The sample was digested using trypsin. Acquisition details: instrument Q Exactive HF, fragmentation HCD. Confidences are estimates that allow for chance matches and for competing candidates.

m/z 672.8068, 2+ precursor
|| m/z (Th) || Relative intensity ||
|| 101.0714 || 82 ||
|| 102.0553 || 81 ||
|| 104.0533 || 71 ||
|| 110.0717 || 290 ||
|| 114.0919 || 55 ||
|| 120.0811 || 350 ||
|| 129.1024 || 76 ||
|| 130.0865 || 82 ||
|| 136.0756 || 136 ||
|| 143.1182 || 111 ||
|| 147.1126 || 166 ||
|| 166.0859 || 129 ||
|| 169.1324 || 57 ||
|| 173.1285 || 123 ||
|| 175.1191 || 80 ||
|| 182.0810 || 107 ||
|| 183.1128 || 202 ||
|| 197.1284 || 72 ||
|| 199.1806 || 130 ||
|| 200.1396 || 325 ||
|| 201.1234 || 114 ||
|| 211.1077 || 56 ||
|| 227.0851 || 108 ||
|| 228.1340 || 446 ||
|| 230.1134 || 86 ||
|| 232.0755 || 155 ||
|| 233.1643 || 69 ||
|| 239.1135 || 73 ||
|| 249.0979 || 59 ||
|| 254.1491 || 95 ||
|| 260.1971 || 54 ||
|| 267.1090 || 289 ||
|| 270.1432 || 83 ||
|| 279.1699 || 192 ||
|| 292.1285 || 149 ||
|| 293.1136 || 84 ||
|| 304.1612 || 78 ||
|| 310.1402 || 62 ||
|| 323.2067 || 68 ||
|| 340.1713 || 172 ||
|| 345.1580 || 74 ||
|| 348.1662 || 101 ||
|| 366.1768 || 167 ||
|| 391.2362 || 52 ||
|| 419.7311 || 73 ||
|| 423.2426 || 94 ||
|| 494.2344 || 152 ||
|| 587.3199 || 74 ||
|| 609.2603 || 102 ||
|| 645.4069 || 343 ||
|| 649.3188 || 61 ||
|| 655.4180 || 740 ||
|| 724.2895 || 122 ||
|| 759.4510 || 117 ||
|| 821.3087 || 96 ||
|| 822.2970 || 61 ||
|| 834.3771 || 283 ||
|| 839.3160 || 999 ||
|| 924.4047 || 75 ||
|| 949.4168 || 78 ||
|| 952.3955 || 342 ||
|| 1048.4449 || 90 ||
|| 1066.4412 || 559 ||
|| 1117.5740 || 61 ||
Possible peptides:
* HEVQDDDINLF [99%]
Modifications: none
Formula: C58H85N15O22
Error: -0.2 ppm
Termini: one end was not made by the enzyme
Stretches of unproven order: H1-E2
Ions assigned: 101.0714: immonium Q; 102.0553: immonium E; 110.0717: immonium H; 120.0811: immonium F; 166.0859: y1; 200.1396: int. VQ-CO; 228.1340: int. VQ; 239.1135: a2; 249.0979: b2-H2O; 267.1090: b2; 279.1699: y2; 348.1662: b3-H2O; 366.1768: b3; 494.2344: b4; 609.2603: b5; 724.2895: b6; 821.3087: b7-H2O; 839.3160: b7; 924.4047: a8; 952.3955: b8; 1066.4412: b9